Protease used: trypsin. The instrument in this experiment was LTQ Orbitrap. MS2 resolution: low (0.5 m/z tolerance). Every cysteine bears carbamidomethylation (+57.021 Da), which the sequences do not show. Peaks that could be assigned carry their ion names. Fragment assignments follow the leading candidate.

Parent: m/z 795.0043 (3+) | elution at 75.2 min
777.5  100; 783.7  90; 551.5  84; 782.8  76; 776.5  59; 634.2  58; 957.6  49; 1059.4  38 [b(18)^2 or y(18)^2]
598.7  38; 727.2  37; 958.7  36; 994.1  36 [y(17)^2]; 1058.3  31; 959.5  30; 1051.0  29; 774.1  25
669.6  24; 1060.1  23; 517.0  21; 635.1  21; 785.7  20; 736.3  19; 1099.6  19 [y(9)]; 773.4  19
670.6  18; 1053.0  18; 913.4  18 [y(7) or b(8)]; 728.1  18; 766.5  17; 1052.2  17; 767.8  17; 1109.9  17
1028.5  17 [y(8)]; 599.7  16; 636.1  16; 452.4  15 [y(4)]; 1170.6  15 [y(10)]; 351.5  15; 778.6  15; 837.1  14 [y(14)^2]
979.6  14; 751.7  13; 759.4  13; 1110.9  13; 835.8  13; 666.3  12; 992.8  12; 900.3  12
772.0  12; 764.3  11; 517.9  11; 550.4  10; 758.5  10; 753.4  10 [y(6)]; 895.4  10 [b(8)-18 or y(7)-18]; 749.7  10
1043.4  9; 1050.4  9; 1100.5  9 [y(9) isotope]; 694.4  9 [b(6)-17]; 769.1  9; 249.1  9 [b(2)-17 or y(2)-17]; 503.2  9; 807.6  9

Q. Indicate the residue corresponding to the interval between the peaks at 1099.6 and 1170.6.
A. That is a gap of 71.0, so it matches alanine (A) (residue mass 71.0).

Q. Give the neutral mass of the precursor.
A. Neutral mass = 3 × (m/z − 1.00728) = 2381.991 Da.

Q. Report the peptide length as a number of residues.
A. Length: 20 residues.

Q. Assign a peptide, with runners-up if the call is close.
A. {"QHMANEMAHYAADCWDGELK[Label:13C(6)]": "high, 99%"}